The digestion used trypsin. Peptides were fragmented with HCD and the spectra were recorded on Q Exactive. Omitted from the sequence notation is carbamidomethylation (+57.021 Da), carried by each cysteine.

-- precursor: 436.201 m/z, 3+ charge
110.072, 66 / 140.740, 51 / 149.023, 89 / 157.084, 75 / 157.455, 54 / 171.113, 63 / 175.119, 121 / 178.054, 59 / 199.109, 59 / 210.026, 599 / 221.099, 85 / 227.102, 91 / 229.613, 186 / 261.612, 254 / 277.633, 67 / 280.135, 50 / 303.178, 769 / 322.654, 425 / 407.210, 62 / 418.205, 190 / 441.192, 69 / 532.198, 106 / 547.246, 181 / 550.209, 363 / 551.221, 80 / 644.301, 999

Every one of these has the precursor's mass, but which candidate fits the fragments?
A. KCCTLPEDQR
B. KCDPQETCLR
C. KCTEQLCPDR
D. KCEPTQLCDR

A: KCCTLPEDQR.

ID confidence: 0.99
Interpreted peaks: 175.12 = y1; 303.18 = y2; 418.21 = y3; 547.25 = y4; 644.30 = y5; 322.65 = y5^2; 550.21 = b4; 532.20 = b4-H2O; 199.11 = int. PE-CO; 227.10 = int. PE